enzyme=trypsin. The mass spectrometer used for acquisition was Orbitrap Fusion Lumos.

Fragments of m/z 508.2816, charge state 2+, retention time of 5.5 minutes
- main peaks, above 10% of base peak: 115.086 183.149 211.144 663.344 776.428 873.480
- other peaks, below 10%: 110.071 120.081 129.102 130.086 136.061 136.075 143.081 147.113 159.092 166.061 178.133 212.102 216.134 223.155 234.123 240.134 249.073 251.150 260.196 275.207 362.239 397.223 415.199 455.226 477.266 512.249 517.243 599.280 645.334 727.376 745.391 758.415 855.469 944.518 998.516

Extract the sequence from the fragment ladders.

The precursor, m/z 508.2816 with charge state 2+, has neutral mass 1014.549 Da.

y ions read from the C-terminal end; the starting point is water plus a proton (19.018):
y1 147.113: +128.095 = K
y2 275.207: +128.094 = K
y3 362.239: +87.032 = S
y4 477.266: +115.027 = D
y5 663.344: +186.078 = W
y6 776.428: +113.084 = L/I
y7 873.480: +97.052 = P
y8 944.518: +71.038 = A
Spacing between the final y ion and MH+: 71.04 = A

We read the b series from the N-terminus, starting from a proton (1.007):
b2 143.081: +142.074 = possibly A + A
b3 240.134: +97.053 = P

Sequence matched: AAPLWDSKK (theoretical mass 1014.550 Da). These steps cannot tell L from I.

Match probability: 99%
Assigned peaks: 147.113 [y1]; 275.207 [y2]; 362.239 [y3]; 477.266 [y4]; 663.344 [y5]; 776.428 [y6]; 873.480 [y7]; 944.518 [y8]; 143.081 [b2]; 240.134 [b3]; 129.102 [y1-H2O]; 130.086 [y1-NH3]; 645.334 [y5-H2O]; 758.415 [y6-H2O]; 855.469 [y7-H2O]; 115.086 [a2]; 183.149 [PL-CO internal]; 211.144 [PL internal]; 216.134 [SK internal]; 397.223 [PLW internal]; 415.199 [LWD internal]; 512.249 [PLWD internal]; 599.280 [PLWDS internal]; 727.376 [PLWDSK internal]; 159.092 [imm(W)]